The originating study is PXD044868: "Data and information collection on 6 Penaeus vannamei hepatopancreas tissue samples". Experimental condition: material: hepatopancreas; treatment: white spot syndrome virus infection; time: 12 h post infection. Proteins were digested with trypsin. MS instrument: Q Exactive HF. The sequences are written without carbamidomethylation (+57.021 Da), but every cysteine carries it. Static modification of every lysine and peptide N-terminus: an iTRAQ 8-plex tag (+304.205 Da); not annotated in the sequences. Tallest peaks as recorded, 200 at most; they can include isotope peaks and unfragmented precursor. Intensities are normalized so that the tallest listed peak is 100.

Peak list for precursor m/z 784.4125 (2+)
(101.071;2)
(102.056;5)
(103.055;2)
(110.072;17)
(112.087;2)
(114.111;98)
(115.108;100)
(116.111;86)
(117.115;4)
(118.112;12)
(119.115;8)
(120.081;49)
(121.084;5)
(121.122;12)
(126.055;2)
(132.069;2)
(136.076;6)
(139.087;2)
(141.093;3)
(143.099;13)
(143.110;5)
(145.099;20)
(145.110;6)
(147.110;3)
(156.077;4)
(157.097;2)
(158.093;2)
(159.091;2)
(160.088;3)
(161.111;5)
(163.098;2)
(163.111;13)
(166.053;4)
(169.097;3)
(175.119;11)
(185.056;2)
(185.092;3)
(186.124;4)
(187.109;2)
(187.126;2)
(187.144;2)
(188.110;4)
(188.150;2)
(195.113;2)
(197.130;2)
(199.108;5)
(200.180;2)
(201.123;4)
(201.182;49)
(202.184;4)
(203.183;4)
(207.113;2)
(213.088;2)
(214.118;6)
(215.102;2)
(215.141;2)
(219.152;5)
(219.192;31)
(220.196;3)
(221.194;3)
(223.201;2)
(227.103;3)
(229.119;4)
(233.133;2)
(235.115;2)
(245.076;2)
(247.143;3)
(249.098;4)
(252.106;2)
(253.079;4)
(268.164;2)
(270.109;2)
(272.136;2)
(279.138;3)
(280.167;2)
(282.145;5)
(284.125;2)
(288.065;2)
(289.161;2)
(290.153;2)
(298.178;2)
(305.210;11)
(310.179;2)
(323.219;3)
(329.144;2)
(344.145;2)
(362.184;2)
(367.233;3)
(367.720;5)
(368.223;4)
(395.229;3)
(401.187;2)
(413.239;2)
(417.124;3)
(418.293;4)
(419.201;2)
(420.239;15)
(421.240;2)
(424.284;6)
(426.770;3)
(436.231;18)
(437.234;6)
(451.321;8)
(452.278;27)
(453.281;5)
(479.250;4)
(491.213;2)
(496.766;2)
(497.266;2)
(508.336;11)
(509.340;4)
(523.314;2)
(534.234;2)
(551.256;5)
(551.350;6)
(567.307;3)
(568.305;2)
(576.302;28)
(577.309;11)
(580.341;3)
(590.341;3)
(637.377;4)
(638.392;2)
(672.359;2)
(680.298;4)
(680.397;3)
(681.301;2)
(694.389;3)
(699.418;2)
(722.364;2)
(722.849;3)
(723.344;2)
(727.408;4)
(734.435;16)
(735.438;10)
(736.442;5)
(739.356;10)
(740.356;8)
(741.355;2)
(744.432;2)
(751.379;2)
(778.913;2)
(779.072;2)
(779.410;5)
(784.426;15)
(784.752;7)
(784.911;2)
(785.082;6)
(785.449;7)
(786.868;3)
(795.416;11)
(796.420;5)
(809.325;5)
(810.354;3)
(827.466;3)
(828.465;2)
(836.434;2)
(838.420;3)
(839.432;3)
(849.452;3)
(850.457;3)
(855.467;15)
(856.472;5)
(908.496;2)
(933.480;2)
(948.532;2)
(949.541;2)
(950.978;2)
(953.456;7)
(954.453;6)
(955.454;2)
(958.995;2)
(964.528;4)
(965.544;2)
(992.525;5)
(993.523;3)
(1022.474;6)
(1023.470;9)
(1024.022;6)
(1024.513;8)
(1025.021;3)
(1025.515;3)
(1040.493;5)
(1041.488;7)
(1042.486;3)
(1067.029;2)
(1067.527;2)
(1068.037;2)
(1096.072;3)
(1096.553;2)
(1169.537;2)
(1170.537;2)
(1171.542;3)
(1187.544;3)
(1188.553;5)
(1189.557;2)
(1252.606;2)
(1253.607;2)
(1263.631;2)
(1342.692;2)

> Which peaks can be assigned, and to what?
m/z 101.071: imm. Q
m/z 110.072: imm. H
m/z 114.111: tag reporter
m/z 115.108: tag reporter
m/z 116.111: tag reporter
m/z 117.115: tag reporter
m/z 118.112: tag reporter
m/z 119.115: tag reporter
m/z 121.122: tag reporter
m/z 136.076: imm. Y
m/z 305.210: intact tag
m/z 424.284: a1
m/z 452.278: b1
m/z 453.281: b1 M+1
m/z 479.250: y4
m/z 496.766: b6++
m/z 497.266: b6++ M+1
m/z 523.314: b2
m/z 576.302: y5
m/z 577.309: y5 M+1
m/z 580.341: b3
m/z 727.408: b4
m/z 827.466: a5
m/z 828.465: a5 M+1
m/z 855.467: b5
m/z 856.472: b5 M+1
m/z 964.528: a6
m/z 992.525: b6
m/z 993.523: b6 M+1

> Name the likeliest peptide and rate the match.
{"FAGFQHPPSLY": "99%"}

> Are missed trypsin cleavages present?
It has none.

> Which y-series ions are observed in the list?
y4 and y5.